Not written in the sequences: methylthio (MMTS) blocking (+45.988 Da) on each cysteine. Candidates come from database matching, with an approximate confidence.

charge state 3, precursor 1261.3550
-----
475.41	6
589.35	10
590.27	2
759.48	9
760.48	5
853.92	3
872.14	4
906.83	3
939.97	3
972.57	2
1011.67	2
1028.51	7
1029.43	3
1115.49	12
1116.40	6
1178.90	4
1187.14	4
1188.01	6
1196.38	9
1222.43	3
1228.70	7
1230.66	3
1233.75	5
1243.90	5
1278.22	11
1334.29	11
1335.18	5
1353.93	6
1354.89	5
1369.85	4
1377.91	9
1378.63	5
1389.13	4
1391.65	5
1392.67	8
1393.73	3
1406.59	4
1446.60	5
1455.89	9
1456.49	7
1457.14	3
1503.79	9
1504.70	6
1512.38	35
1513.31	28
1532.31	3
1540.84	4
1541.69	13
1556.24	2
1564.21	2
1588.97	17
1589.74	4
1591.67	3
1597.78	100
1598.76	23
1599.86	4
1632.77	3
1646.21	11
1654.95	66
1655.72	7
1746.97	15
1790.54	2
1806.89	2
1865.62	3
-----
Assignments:
y5 475.41
y6 +N 589.35
y8 +GL 759.48
y11 +GVL 1028.51
y12 +S 1115.49
y13 +I 1228.70
y14 +Y 1391.65
y27(2+) 1353.93
b13 1230.66
b24(2+) 1196.38
b26(2+) +YI 1334.29
b27(2+) +S 1377.91
b28(2+) +G 1406.59
b29(2+) +V 1455.89
b30(2+) +L 1512.38
b31(2+) +G 1540.84
b32(2+) +L 1597.78
y11-NH3 1011.67
b30-H2O(2+) or b30-NH3(2+) 1503.79
y6 13C 590.27
y8 13C 760.48
y11 13C 1029.43
y12 13C 1116.40
Possible identities:
- IIQSAAAPKPVGPYNQAVLSGNTLYISGVLGLNPSSGK (strong)
Mods: none | Molecular formula: C170H277N45O52 | Bonds covered: 12 of 37 | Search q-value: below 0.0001 | Protein match: Uncharacterized protein (BEMITA_LOCUS1153, A0A9P0EWB0) | Position in protein: 7-44

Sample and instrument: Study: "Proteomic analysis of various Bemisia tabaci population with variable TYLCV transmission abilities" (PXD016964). Species: Bemisia tabaci. Cleaved with trypsin. The experiment used LTQ Orbitrap Velos as its mass spectrometer. Low-resolution MS/MS; allow 0.5 m/z on fragment masses.